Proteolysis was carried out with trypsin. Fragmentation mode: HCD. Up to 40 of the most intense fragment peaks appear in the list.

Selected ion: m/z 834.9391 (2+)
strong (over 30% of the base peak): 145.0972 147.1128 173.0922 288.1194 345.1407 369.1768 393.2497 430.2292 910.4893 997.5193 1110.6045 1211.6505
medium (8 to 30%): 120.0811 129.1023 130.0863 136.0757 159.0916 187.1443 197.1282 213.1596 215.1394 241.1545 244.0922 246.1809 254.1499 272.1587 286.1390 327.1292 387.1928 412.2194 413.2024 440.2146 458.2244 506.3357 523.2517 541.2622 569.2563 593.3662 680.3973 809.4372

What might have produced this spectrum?
TADGLTLSTESSIFVK
Posterior probability: 99%
Could also be: none close

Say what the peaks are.
y(1) +K: 147.1128
y(2) +V: 246.1809
y(3) +F: 393.2497
y(4) +I: 506.3357
y(5) +S: 593.3662
y(6) +S: 680.3973
y(7) +E: 809.4372
y(8) +T: 910.4893
y(9) +S: 997.5193
y(10) +L: 1110.6045
y(11) +T: 1211.6505
b(2) +TA: 173.0922
b(3) +D: 288.1194
b(4) +G: 345.1407
b(5) +L: 458.2244
y(1)-H2O: 129.1023
y(1)-NH3: 130.0863
b(4)-H2O: 327.1292
b(5)-H2O: 440.2146
b(6)-H2O: 541.2622
a(2): 145.0972
a(5): 430.2292
int(LT-CO): 187.1443
int(LT-H2O): 197.1282
int(LT): 215.1394
int(ADG): 244.0922
int(GLT-H2O): 254.1499
int(GLT): 272.1587
int(DGL): 286.1390
imm F: 120.0811

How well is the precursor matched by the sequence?
Against the calculated m/z of 834.9382, the error is +1.1 ppm.

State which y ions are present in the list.
y1, y2, y3, y4, y5, y6, y7, y8, y9, y10 and y11.

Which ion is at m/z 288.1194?
m/z 288.1194 = b(3); the first 3 residues (TAD), charge 1+.